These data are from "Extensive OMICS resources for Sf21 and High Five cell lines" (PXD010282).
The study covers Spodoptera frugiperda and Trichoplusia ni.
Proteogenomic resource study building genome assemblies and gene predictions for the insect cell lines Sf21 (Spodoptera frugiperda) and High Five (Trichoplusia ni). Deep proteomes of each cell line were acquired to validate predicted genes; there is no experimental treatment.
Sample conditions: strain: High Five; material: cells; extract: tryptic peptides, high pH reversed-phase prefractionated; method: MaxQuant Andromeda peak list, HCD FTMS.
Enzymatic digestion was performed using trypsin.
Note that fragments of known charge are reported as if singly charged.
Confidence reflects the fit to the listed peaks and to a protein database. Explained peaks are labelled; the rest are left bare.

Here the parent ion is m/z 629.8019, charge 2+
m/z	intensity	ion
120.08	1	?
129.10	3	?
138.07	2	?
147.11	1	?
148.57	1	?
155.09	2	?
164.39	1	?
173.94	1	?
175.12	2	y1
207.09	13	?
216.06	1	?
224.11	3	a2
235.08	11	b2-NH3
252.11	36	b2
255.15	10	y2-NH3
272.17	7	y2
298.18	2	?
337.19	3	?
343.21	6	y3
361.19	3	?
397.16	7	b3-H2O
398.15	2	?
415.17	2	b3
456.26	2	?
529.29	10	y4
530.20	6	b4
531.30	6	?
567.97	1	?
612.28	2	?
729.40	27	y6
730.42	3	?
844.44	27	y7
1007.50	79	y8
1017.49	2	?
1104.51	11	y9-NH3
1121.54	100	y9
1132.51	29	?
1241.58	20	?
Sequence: HNYDTVWAPR
Confidence: firm, 99%
PTMs: none
Molecular formula: C57H79N17O16
Theoretical neutral mass: 1257.5891 Da
Precursor mass error: +0.1 ppm
Intensity explained: 77%
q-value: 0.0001
Neutral mass: 1257.589 Da
Order not shown by the fragments: T5-V6